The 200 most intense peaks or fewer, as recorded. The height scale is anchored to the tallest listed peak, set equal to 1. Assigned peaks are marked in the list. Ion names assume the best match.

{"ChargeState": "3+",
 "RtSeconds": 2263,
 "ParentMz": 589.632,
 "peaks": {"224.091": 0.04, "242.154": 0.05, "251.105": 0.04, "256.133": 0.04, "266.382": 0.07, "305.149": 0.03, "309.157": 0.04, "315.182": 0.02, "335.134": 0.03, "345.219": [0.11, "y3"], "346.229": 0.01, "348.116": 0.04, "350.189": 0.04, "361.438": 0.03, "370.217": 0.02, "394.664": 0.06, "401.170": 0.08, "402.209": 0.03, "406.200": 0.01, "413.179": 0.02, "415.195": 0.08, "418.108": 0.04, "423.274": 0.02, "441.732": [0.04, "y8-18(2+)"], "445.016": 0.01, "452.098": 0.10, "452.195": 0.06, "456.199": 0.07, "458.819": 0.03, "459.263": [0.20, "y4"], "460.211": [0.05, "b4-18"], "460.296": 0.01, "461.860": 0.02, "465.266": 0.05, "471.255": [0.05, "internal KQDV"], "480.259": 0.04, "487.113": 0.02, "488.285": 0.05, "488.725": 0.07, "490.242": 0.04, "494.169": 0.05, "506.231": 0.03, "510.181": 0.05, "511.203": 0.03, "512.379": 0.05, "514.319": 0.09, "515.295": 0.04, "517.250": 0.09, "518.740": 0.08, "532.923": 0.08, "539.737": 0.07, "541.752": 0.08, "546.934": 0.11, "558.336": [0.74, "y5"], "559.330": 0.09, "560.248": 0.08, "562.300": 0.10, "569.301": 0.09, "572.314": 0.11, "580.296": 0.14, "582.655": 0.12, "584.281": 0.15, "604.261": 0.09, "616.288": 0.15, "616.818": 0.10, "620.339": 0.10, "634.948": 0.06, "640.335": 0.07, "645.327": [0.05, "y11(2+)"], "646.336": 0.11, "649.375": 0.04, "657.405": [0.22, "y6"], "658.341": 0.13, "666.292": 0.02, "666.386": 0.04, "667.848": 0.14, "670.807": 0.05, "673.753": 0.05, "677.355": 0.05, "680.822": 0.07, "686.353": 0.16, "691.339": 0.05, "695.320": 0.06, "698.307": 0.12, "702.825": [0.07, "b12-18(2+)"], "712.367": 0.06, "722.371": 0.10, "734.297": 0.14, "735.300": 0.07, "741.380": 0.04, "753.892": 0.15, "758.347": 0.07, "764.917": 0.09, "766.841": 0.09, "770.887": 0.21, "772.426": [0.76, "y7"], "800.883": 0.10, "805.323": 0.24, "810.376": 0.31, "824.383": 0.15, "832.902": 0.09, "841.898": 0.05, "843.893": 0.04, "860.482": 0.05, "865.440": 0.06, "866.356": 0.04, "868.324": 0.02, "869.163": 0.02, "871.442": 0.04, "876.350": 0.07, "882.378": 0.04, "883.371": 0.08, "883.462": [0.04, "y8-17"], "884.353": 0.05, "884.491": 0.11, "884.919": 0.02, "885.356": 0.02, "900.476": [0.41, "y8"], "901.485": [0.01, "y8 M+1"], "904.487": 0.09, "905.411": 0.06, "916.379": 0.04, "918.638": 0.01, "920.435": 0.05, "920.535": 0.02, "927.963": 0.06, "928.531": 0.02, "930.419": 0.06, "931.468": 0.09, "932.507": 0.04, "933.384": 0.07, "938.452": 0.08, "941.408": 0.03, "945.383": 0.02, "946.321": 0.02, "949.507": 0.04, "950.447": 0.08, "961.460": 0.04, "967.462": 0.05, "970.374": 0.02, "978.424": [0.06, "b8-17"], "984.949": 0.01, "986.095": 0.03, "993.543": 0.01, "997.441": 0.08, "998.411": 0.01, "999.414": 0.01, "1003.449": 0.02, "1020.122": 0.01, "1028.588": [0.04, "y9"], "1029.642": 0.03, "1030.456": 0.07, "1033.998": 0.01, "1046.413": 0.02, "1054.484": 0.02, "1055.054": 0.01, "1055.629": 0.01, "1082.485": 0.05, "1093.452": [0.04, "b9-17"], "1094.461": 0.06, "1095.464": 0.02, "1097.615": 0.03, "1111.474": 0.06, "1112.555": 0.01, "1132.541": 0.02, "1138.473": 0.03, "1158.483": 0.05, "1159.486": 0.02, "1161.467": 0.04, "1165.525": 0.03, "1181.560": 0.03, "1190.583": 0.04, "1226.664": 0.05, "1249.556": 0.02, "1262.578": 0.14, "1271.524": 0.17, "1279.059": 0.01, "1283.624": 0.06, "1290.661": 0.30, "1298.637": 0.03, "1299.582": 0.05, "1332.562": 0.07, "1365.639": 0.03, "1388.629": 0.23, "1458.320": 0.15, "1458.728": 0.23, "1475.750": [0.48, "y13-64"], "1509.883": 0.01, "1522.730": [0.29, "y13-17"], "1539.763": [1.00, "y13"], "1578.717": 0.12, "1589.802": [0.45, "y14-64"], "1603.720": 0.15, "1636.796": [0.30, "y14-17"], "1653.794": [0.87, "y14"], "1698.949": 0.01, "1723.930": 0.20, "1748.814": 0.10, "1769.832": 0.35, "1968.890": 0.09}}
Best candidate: LNSYM[Oxidation]NKQDVVNAVR (99%)
Modified residues: oxidation on M5; Theoretical neutral mass: 1765.8781 Da; Backbone bonds with an ion: 10 of 14; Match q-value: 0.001; Protein match: Collagen alpha-3(VI) chain (COL6A3, P12111); Protein positions: 1082-1096; Observed mass: 1765.874 Da; Cleavage: one end was not made by the enzyme; Order taken from the database: S3-Y4, M5-N6, A13-R15

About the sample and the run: Biological source: Homo sapiens. The study examines protein persulfidation and total proteome changes in esophageal epithelium across healthy squamous, reflux-exposed (GERD) and metaplastic (Barrett's esophagus) tissue from patients. Experimental models altering hydrogen sulfide levels are also used. Proteolytic enzyme: trypsin. The peptides were measured on timsTOF Pro 2.